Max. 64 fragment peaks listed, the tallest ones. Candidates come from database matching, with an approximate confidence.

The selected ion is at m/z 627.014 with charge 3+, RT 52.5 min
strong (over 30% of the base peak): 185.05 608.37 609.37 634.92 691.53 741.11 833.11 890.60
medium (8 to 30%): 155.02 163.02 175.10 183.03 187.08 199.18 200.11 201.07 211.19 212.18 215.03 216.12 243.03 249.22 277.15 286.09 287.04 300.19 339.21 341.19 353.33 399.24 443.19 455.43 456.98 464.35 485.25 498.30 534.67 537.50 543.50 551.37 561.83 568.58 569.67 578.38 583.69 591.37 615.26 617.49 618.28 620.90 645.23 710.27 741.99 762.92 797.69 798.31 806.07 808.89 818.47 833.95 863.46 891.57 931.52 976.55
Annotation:
mz,ion
818.47,y7
931.52,y8 +L
534.67,y9(2+) +H
634.92,y11(2+) +IS
691.53,y12(2+) +L
741.11,y13(2+) +V
797.69,y14(2+) +I
833.11,y15(2+) +A
890.60,y16(2+) +D
215.03,b2 +VD
286.09,b3 +A
399.24,b4 +I
498.30,b5 +V
617.49,b12(2+)
608.37,b12-H2O(2+)
187.08,a2
Top candidate: VDAIVLISHLGDDIDRK (prob. 99%)
Modified residues: none
Molecular formula: C82H139N23O27
Share of listed intensity explained: 40%
Protein: 5'-Nucleotidase domain protein (Ccel_2519, B8I682)
Position in protein: 220-236
Protein's organism: Ruminiclostridium cellulolyticum

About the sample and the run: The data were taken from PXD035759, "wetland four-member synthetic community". Experimental condition: organism: Ruminiclostridium cellulolyticum + Desulfovibrio vulgaris + Methanospirillum hungatei + Methanosaeta concilii; strain: H10 + Hildenborough + JF-1 + GP6; material: cells (quad-culture cell pellet); medium: modified VM medium with 10 g/L cellulose. The protein sample was treated with trypsin for digestion. The mass spectrometer used was LTQ Orbitrap Elite, with HCD as the fragmentation method. The fragment scans are low resolution (about ±0.5 m/z).